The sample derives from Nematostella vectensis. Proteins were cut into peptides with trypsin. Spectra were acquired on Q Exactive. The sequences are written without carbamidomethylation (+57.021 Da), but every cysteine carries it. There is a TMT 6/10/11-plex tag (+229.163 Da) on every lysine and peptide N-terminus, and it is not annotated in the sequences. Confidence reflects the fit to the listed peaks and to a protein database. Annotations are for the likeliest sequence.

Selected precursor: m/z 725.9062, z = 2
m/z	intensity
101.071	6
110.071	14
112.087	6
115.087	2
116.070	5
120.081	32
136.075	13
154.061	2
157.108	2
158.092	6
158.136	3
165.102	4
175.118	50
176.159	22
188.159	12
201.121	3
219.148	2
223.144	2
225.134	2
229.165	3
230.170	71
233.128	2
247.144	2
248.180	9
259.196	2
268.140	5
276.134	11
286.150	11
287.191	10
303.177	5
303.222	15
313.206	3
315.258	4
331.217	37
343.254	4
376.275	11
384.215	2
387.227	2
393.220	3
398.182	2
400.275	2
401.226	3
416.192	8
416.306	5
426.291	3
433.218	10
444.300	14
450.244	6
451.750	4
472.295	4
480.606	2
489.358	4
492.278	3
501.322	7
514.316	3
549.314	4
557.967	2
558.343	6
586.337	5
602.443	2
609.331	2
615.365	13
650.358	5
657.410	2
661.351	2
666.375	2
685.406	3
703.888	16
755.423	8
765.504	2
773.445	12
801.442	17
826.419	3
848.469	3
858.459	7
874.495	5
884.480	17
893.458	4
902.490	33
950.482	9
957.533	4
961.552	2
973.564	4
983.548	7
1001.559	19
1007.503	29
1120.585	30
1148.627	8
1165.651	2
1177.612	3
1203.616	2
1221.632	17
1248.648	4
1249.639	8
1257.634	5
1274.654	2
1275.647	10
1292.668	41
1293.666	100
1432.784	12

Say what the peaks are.
175.118 [y1 +R] | 303.177 [y2 +Q] | 450.244 [y3 +F] | 549.314 [y4 +V] | 650.358 [y5 +T] | 893.458 [y7 +GW] | 950.482 [y8 +G] | 1007.503 [y9 +G] | 1120.585 [y10 +L] | 331.217 [b1 +T] | 444.300 [b2 +L] | 501.322 [b3 +G] | 558.343 [b4 +G] | 615.365 [b5 +G] | 801.442 [b6 +W] | 902.490 [b7 +T] | 1001.559 [b8 +V] | 1148.627 [b9 +F] | 157.108 [y1-H2O] | 158.092 [y1-NH3] | 286.150 [y2-NH3] | 433.218 [y3-NH3] | 426.291 [b2-H2O] | 884.480 [b7-H2O] | 983.548 [b8-H2O] | 303.222 [a1] | 416.306 [a2] | 773.445 [a6] | 874.495 [a7] | 973.564 [a8] | 201.121 [int. TV] | 219.148 [int. VF-CO] | 247.144 [int. VF] | 276.134 [int. FQ] | 101.071 [immonium Q] | 112.087 [immonium R-NH3] | 120.081 [immonium F] | 230.170 [whole tag]

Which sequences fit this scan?
TLGGGWTVFQR
Probability: 99%